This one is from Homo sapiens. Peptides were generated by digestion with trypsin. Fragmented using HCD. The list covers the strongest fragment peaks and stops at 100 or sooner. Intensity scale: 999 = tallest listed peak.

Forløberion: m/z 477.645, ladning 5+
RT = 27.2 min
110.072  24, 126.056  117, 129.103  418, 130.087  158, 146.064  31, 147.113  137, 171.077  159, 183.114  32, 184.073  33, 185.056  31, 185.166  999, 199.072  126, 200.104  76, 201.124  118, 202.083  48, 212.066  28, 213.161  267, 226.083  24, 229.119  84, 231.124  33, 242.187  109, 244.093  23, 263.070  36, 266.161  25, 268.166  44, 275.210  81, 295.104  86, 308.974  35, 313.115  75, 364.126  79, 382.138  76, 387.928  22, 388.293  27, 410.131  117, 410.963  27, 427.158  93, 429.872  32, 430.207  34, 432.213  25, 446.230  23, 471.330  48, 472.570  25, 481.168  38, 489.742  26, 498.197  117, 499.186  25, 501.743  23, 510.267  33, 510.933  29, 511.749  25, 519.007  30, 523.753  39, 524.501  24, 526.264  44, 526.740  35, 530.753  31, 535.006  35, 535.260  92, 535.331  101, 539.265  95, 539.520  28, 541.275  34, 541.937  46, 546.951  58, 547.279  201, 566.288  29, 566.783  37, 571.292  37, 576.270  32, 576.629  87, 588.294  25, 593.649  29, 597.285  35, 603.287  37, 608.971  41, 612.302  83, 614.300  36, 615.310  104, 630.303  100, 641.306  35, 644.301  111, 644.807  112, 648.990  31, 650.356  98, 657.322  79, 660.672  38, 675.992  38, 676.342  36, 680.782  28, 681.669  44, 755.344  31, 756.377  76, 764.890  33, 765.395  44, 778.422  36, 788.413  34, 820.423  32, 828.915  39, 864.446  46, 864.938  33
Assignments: 147.113 y1 +K; 275.210 y2 +K; 388.293 y3 +L; 535.331 y4 +M(ox); 268.166 y4++; 650.356 y5 +D; 778.422 y6 +Q; 644.301 y10++; 429.872 y10+++; 472.570 y11+++ +K; 764.890 y12++ +I; 510.267 y12+++; 828.915 y13++ +Q; 864.446 y14++ +A; 576.629 y14+++; 681.669 y17+++ +SNN; 213.161 b2 +LV; 657.322 b6; 129.103 y1-H2O; 130.087 y1-NH3; 471.330 y4-CH4SO; 612.302 y10-CH4SO++; 756.377 y12-NH3++; 820.423 y13-NH3++; 185.166 a2; 110.072 imm(H); 430.207 y10+++ 13C; 644.807 y10++ 13C; 765.395 y12++ 13C
Suggested sequence: LVESNNAQIKHENEQDM(ox)LKK
ID confidence: high, 99%
Not ruled out: none close
Formula: C99H166N30O36S
Calculated mass: 2383.1802 Da
Protein's organism: Homo sapiens
Precursor neutral mass: 2383.189 Da
Order taken from the database: L1-V2, S4-N6, H11-E14